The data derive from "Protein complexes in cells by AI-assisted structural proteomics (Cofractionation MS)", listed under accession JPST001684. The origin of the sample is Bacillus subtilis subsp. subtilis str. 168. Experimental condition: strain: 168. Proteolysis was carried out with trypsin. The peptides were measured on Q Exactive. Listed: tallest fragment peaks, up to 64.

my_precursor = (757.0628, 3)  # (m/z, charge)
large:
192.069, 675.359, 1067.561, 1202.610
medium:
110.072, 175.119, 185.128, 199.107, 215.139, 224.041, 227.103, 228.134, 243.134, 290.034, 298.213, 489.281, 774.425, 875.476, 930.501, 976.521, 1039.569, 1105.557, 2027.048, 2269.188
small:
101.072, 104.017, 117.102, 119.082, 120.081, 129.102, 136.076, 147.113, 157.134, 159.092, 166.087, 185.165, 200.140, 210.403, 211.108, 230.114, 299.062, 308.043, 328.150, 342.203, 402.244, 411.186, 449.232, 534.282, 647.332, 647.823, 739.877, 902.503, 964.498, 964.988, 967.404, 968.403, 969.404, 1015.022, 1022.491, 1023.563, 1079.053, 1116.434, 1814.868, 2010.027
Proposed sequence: IEVIDRGFHPETTVWSQVR
Assignment confidence: 99%
Molecular formula: C102H157N29O30; Mass error: +0.6 ppm; Protein: Uncharacterized protein YgxA (ygxA, Q04385); Protein positions: 162-180; Species: Bacillus subtilis; Precursor neutral mass: 2268.167 Da
Explained peaks:
101.072	imm Q
110.072	imm H
120.081	imm F
159.092	imm W
175.119	y1
199.107	PE-CO internal
200.140	QV-CO internal
215.139	a2
227.103	PE internal
228.134	QV internal
243.134	b2
328.150	PET internal
342.203	b3
402.244	y3
489.281	y4
534.282	b9++
647.332	b11++
675.359	y5
739.877	b13-NH3++
774.425	y6
875.476	y7
902.503	a8
930.501	b8
964.498	y16++
976.521	y8
1039.569	a9
1067.561	b9
1105.557	y9
1202.610	y10
1814.868	y15
2010.027	y17-NH3
2027.048	y17